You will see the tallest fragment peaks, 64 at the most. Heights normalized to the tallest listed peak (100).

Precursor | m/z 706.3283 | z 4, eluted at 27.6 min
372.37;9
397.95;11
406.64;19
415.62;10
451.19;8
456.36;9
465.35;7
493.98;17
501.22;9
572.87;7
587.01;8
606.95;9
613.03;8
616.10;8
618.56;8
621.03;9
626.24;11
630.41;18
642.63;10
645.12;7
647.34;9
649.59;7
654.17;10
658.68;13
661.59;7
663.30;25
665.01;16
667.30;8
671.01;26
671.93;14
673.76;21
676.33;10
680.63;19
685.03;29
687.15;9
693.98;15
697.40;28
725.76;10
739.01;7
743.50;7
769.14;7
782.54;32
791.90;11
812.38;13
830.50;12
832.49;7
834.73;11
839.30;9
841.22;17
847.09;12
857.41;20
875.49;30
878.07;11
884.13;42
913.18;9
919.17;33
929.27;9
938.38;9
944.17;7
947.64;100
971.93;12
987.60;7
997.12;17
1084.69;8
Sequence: SRTHSSSSVGSGESSQTRSQSSNPGEAK
Confidence: 90%
Precursor mass error: +0.6 ppm; Explained intensity: 35%; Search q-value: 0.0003; Taxon: Pogona vitticeps; Residues whose order the peaks leave open: S1-S7, S15-N23, P24-K28
Peak labels:
372.37;9 b7^2
397.95;11 ?
406.64;19 ?
415.62;10 ?
451.19;8 ?
456.36;9 ?
465.35;7 ?
493.98;17 b10^2
501.22;9 y5
572.87;7 ?
587.01;8 ?
606.95;9 ?
613.03;8 ?
616.10;8 ?
618.56;8 ?
621.03;9 ?
626.24;11 ?
630.41;18 ?
642.63;10 ?
645.12;7 ?
647.34;9 ?
649.59;7 ?
654.17;10 ?
658.68;13 ?
661.59;7 ?
663.30;25 ?
665.01;16 ?
667.30;8 ?
671.01;26 ?
671.93;14 ?
673.76;21 b14^2
676.33;10 ?
680.63;19 ?
685.03;29 ?
687.15;9 ?
693.98;15 ?
697.40;28 ?
725.76;10 ?
739.01;7 y14^2
743.50;7 b7
769.14;7 ?
782.54;32 y15^2
791.90;11 ?
812.38;13 b8-18
830.50;12 b8
832.49;7 ?
834.73;11 ?
839.30;9 ?
841.22;17 ?
847.09;12 y16^2
857.41;20 ?
875.49;30 y17^2
878.07;11 ?
884.13;42 ?
913.18;9 ?
919.17;33 y18^2
929.27;9 b9
938.38;9 ?
944.17;7 ?
947.64;100 y19^2
971.93;12 ?
987.60;7 ?
997.12;17 y20^2
1084.69;8 ?

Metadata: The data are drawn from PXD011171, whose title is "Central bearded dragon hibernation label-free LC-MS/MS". Sample: Pogona vitticeps. Proteolytic enzyme: trypsin. The experiment used Orbitrap Fusion Lumos as its mass spectrometer. Fragments were measured at unit resolution, so match them within 0.5 m/z.